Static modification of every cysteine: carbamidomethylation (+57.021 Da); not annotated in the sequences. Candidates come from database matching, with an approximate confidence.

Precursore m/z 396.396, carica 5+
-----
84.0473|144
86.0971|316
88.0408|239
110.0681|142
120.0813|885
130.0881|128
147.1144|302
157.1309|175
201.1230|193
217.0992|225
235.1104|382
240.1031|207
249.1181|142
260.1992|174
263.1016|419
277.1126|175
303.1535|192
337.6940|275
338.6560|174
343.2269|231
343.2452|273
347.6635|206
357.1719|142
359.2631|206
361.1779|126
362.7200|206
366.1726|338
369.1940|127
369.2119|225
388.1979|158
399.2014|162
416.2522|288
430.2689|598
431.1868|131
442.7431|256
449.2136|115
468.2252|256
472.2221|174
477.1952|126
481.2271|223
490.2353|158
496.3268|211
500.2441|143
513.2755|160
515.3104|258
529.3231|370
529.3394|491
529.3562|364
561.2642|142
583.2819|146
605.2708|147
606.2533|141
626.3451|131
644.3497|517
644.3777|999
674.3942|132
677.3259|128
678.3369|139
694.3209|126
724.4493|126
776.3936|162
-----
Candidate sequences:
1. QQTQHAVEGDCDIHVLK 99%
PTMs: only the fixed ones | Calculated mass: 1976.9374 Da | Share of listed intensity explained: 28% | Backbone bonds with an ion: 9 of 16 | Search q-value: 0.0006 | Protein match: Alpha-2-HS-glycoprotein (AHSG, P12763) | Protein positions: 104-120 | Neutral mass: 1976.944 Da
Annotation:
imm. L/I	86.0971
imm. D	88.0408
y1-NH3	130.0881
y1	147.1144
y2	260.1992
b6-H2O²⁺	338.6560
b6²⁺	347.6635
y3	359.2631
y6²⁺	362.7200
b7-H2O²⁺	388.1979
y7²⁺	442.7431
b4-H2O	468.2252
b9-H2O²⁺	481.2271
b9²⁺	490.2353
y4	496.3268
y8²⁺	500.2441
b5-H2O	605.2708
b5-NH3	606.2533
y12²⁺	678.3369
b6	694.3209
y6	724.4493

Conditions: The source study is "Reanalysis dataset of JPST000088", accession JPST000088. Sample origin: Homo sapiens. enzyme=trypsin. Spectrometer: TripleTOF 5600.